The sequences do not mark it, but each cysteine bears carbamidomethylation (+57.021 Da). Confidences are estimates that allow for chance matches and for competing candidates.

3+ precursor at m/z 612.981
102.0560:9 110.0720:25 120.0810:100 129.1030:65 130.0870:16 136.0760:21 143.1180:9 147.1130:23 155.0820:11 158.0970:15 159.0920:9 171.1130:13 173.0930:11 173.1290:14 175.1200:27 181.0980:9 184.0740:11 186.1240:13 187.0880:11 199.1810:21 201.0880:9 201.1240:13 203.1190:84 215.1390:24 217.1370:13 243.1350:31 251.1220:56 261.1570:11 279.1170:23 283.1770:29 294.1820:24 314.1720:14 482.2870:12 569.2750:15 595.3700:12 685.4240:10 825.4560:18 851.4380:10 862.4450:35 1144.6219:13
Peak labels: 147.1130 y1, 294.1820 y2, 862.4450 y7, 1144.6219 y10, 279.1170 b2, 129.1030 y1-H2O, 130.0870 y1-NH3, 251.1220 a2, 283.1770 int PGK, 314.1720 int LEA, 569.2750 int PWGID, 102.0560 imm. E, 120.0810 imm. F, 159.0920 imm. W
First choice: FMLEATPGKPWGIDFK
Confidence in the match: 90%
PTMs: none
Formula: C88H129N19O22S
Calculated monoisotopic mass: 1835.9280 Da
Protein: Glutamate--cysteine ligase (gcs-1, Q8X0X0)
Taxon: Neurospora crassa
Precursor neutral mass: 1835.921 Da

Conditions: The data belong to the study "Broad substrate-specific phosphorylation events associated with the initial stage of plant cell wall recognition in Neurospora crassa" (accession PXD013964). The sample was taken from Neurospora crassa. The sample: strain: FGSC 2489; genotype: wild type; medium: Vogel's salts, pre-grown on 2% sucrose; treatment: cellobiose; dose: 0.5%; time: 2 minute. For digestion, trypsin was used. Run on Q Exactive.